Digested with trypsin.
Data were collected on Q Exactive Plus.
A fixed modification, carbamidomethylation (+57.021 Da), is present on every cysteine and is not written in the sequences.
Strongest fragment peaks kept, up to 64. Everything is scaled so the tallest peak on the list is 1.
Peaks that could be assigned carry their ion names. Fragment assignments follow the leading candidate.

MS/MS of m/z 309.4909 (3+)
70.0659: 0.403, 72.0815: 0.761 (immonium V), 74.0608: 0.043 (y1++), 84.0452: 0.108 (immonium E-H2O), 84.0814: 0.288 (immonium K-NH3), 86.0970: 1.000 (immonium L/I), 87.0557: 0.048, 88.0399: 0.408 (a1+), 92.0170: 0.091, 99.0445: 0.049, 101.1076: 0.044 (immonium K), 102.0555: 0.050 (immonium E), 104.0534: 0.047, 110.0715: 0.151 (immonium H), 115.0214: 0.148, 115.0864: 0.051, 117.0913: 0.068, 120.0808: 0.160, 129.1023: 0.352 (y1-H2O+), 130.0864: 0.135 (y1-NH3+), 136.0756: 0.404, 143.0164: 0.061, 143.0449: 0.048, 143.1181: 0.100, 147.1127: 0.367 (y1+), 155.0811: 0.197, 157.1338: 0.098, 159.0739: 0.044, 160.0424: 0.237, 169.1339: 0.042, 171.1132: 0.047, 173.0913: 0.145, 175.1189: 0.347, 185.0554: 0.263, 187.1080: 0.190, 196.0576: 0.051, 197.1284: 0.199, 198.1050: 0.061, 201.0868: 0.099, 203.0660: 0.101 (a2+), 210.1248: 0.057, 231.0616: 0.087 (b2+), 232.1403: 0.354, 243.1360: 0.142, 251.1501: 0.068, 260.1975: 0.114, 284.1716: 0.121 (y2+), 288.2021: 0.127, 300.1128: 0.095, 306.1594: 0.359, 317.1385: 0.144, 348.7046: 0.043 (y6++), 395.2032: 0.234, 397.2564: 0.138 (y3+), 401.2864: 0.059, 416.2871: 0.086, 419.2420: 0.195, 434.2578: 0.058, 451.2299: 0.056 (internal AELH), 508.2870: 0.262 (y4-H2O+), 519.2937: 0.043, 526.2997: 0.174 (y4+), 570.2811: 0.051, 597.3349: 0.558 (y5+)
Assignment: DDVAELHK (high)
Modifications: none | Precursor error: +0.4 ppm | Share of listed intensity explained: 47% | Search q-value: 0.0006 | Precursor neutral mass: 925.451 Da | Order taken from the database: none